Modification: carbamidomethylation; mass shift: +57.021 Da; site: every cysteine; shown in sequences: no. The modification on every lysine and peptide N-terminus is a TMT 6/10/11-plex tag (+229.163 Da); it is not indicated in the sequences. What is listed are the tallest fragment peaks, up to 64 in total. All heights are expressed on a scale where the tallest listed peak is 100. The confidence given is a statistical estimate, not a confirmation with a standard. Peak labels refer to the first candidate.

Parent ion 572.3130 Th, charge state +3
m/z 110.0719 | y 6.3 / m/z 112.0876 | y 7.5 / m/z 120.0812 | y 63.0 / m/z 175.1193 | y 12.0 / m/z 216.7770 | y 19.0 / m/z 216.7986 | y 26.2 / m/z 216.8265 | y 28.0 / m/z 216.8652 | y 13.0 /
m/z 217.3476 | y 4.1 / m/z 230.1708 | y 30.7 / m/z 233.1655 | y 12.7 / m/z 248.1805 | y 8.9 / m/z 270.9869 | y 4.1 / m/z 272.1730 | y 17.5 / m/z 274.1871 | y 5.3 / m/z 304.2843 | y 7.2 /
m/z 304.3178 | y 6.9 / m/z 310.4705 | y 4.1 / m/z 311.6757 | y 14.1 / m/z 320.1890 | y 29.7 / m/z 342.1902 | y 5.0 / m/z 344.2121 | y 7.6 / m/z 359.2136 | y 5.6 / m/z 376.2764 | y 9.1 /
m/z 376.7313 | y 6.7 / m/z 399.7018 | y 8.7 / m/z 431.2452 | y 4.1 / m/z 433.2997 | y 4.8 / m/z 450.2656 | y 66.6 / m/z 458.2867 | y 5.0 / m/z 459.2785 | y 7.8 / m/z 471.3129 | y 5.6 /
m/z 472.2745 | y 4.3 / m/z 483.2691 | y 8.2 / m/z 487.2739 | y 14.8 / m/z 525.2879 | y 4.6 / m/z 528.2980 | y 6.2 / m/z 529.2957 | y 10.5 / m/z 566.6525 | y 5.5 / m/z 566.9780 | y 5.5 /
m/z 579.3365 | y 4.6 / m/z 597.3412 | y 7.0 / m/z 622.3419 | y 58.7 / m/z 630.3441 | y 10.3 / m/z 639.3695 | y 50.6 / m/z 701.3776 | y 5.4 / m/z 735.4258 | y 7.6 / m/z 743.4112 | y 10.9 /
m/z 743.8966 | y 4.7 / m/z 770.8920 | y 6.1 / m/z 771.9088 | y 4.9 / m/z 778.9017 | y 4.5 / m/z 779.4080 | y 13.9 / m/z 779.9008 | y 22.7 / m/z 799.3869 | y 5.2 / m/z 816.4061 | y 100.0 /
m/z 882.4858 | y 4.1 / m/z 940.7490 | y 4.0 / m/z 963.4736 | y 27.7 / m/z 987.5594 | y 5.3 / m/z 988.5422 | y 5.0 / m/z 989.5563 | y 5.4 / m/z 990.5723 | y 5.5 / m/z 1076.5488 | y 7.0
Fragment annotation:
mz,ion
175.1193,y1
272.1730,y2
639.3695,y5
320.1890,y5^2+
376.7313,y6^2+
450.2656,y7^2+
622.3419,y11^2+
344.2121,b1
472.2745,b2
529.2957,b3
630.3441,b4
701.3776,b5
816.4061,b6
963.4736,b7
1076.5488,b8
525.2879,y4-17
311.6757,y5-17^2+
735.4258,y6-17
882.4858,y7-17
799.3869,b6-17
112.0876,Imm-R-17
120.0812,Imm-F
230.1708,intact tag
Sequence: NQGTADFLPNRPR
Probability correct: 0.99
Formula: C71[13C]4H120N23[15N]O22; Calculated mass: 1713.9114 Da; Error: +3.4 ppm; Matched intensity: 61%; Bond coverage: 10 of 12; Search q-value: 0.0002; Protein match: protein-lysine 6-oxidase (Loxl1, A6J500); Observed mass: 1713.917 Da

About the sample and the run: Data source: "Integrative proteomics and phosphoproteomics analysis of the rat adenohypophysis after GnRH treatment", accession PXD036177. organism=Rattus norvegicus. Recorded for this sample: material: adenohypophysis; multiplexed conditions: negative control and GnRH (gonadorelin) treated. The enzyme used for digestion was trypsin. Tandem mass spectra were obtained on Q Exactive HF by means of HCD fragmentation.